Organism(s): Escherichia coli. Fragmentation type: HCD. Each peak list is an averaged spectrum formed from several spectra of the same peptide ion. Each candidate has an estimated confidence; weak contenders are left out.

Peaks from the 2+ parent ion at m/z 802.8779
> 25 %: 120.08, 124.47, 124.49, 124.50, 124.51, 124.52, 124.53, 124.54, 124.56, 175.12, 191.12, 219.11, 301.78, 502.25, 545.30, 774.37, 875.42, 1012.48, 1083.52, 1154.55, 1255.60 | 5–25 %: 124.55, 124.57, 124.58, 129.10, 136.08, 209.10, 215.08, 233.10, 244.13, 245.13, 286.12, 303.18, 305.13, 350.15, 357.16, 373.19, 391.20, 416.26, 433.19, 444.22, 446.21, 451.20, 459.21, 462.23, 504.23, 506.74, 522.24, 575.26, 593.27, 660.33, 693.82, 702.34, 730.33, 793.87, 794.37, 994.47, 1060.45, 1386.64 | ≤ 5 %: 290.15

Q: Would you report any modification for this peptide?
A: No, nothing to report.

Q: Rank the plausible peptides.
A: FAMTAAHTNDELQR (99%)

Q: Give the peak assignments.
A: 120.08 F immonium, 175.12 y1, 191.12 a2, 209.10 int(AH), 215.08 int(MT-H2O), 219.11 b2, 233.10 int(MT), 244.13 int(TAA), 303.18 y2, 350.15 b3, 416.26 y3, 433.19 b4-H2O, 451.20 b4, 504.23 b5-H2O, 506.74 y8²⁺, 522.24 b5, 545.30 y4, 575.26 b6-H2O, 593.27 b6, 660.33 y5, 693.82 y12²⁺, 702.34 a7, 730.33 b7, 774.37 y6, 793.87 precursor-H2O²⁺, 794.37 precursor-H2O²⁺ 13C, 875.42 y7, 994.47 y8-H2O, 1012.48 y8, 1060.45 b10, 1083.52 y9, 1154.55 y10, 1255.60 y11, 1386.64 y12

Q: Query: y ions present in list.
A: y1, y2, y3, y4, y5, y6, y7, y8, y9, y10, y11 and y12.

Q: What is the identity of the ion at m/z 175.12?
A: Identity of m/z 175.12: y1 - the last residue (R), charge 1+.

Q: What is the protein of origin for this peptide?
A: Dipeptidyl carboxypeptidase (dcp, P24171), residues 77 to 90.

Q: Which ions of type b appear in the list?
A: b2, b3, b4, b5, b6, b7 and b10.